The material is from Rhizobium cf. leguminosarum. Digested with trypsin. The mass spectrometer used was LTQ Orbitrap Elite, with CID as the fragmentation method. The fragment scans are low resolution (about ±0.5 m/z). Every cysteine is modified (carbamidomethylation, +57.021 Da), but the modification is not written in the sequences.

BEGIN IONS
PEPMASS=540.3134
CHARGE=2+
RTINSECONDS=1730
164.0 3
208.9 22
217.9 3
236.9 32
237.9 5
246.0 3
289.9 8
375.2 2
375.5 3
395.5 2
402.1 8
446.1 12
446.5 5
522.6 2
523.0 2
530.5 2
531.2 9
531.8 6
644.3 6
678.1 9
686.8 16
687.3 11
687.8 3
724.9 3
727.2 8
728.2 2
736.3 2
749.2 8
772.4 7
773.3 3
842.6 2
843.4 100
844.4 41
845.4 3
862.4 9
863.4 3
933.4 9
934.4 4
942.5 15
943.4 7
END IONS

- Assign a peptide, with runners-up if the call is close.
  HVAQIEALAK
Conf.: 99%

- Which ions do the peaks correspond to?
  843.4	y8
844.4	y8+i
236.9	b2
942.5	y9
678.1	b6
933.4	b9
862.4	b8
402.1	y4
749.2	b7
772.4	y7
943.4	y9+i
644.3	y6
934.4	b9+i
773.3	y7+i
863.4	b8+i
217.9	y2